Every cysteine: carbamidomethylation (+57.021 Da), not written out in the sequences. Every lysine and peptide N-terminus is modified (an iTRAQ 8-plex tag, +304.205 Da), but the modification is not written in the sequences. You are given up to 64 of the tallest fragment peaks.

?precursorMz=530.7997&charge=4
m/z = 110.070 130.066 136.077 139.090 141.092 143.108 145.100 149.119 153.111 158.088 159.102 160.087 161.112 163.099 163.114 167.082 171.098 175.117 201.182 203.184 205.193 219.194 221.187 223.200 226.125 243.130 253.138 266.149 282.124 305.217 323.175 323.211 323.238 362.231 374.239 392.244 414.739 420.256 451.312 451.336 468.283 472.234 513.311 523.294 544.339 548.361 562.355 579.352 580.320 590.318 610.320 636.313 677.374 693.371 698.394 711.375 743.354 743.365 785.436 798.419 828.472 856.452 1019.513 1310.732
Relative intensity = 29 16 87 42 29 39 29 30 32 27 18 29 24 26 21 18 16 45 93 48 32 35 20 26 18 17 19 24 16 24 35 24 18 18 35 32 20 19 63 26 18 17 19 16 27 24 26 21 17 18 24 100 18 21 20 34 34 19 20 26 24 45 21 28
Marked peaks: 175.117 [y(1)], 636.313 [y(6)], 1310.732 [y(9)], 392.244 [b(1)], 523.294 [b(2)], 610.320 [b(3)], 711.375 [b(4)], 590.318 [y(8)-H2O(2+)], 856.452 [y(13)-NH3(2+)], 136.077 [Y immonium], 305.217 [intact tag]
Top candidate: SMSTVIEKPSGGYR
ID confidence: 90%
Next best: nothing close
Chemical formula: C78[13C]14H154N24[15N]2O28S
Monoisotopic mass: 2119.1557 Da
Error: +6.6 ppm
Intensity explained: 24%
Bond coverage: 7 of 13

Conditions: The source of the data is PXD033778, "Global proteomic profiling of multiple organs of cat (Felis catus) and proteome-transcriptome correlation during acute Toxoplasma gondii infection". Taxonomy: Felis catus. enzyme=trypsin. MS instrument: TripleTOF 5600.